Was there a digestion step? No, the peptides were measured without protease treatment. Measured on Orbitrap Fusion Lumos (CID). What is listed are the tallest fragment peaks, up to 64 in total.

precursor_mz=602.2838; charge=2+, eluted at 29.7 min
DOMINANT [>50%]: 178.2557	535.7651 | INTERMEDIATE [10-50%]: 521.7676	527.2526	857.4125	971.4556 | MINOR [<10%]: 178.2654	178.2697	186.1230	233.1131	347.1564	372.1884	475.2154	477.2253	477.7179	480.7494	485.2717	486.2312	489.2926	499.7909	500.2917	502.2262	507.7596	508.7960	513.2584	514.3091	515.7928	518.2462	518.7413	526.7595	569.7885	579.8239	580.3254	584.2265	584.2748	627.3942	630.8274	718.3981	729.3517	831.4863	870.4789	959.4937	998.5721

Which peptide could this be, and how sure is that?
DETRNLQNVD (99%)

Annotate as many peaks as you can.
y2 (233.1131) | y3 (347.1564) | y4 (475.2154) | b8-H2O++ (477.2253) | b8-NH3++ (477.7179) | b8++ (486.2312) | b4 (502.2262) | b9-H2O++ (526.7595) | b9-NH3++ (527.2526) | b9++ (535.7651) | b6 (729.3517) | b7 (857.4125) | y8 (959.4937) | b8 (971.4556)
Likely co-fragmented peptide: TAAQITQRKW, 2+, precursor 601.84. Ions: b4 (372.1884) | b5 (485.2717) | y3 (489.2926) | y5 (718.3981) | y6 (831.4863) | b8 (870.4789) | b9 (998.5721)